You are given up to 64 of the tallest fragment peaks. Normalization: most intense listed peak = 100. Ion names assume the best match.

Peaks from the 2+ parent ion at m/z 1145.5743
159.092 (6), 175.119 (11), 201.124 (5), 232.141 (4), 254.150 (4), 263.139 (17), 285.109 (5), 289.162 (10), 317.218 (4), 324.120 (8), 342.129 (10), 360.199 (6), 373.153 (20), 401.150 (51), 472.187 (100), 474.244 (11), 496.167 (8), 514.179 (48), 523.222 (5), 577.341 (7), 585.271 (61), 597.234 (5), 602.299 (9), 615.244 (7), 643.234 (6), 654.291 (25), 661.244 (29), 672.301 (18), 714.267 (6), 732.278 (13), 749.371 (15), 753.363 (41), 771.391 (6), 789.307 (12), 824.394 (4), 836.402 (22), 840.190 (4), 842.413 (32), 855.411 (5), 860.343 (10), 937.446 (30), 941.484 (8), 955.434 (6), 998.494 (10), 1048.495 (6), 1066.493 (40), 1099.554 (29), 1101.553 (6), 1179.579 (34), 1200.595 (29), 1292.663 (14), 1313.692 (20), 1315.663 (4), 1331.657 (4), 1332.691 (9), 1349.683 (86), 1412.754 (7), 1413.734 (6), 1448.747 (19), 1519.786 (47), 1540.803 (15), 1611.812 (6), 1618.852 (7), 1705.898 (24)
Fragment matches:
b5 472.187
y13 1349.683
b6 585.271
b4 401.150
y15 1519.786
b8-H2O 753.363
y10 1066.493
y11 1179.579
b9 842.413
y9 937.446
b7-H2O 654.291
y17 1705.898
y8 836.402
a4 373.153
y14 1448.747
b7 672.301
y7 749.371
y12 1292.663
y1 175.119
y5 474.244
b11 998.494
y3 289.162
y6 602.299
b10 941.484
y16 1618.852
y4 360.199
y10-H2O 1048.495
int(LS) 201.124
y2 232.141
b9-H2O 824.394
Top hit: C(+39.99)TGVALSVAVGLLETSFQNAGGR 70%; or something else 30%

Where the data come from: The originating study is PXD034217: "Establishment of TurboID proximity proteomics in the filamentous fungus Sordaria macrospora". The sample was obtained from Sordaria macrospora. Recorded for this sample: material: mycelium; medium: Sordaria Westergaard's medium with 50 nM biotin and 40 mg/L arginine; time: 4 days growth; treatment: biotin boost 10 µM, 30 min; extract: biotin affinity purification (Strep-Tactin). enzyme=trypsin. Analysis was carried out on Q Exactive HF. Where isotope peaks gave a fragment's charge, it was converted to its singly charged m/z.